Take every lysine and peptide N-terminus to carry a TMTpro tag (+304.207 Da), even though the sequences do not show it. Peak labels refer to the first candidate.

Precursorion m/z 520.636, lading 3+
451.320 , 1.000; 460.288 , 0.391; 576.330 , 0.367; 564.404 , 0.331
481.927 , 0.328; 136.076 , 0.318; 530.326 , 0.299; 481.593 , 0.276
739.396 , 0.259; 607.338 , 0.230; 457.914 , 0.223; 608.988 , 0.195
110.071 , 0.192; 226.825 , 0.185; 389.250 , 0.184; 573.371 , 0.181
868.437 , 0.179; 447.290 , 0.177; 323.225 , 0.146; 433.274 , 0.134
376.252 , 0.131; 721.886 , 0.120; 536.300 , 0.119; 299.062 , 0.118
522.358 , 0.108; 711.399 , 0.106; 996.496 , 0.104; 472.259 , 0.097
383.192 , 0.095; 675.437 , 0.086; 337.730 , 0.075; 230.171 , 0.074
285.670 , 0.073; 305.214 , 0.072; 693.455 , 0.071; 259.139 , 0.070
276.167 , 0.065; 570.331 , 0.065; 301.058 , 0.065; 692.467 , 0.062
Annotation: immonium Y (136.076) | whole tag (305.214) | y_1 (451.320) | b_3 (536.300) | y_2 (564.404) | b_4 (607.338) | y_3-H2O (675.437) | b_7 (996.496)
Sequences that fit:
#1 SGSAPYEIK - high
Theoretical neutral mass: 1558.8852 Da
Backbone bonds with an ion: 4 of 8
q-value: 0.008
Protein: L-sorbosone dehydrogenase (Bd0814, Q6MPN4)
Protein's organism: Bdellovibrio bacteriovorus
Precursor neutral mass: 1558.886 Da
Stretches of unproven order: S1-S3, P5-E7

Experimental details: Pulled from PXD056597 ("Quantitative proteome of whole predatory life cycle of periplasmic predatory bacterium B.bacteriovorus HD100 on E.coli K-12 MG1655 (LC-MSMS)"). Source organism: Bdellovibrio bacteriovorus HD100. The sample: strain: HD100 and K-12 MG1655; material: cell pellet; genotype: wild type; medium: Ca/HEPES buffer. The protein sample was treated with trypsin for digestion. Mass spectrometer used: Orbitrap Fusion Lumos.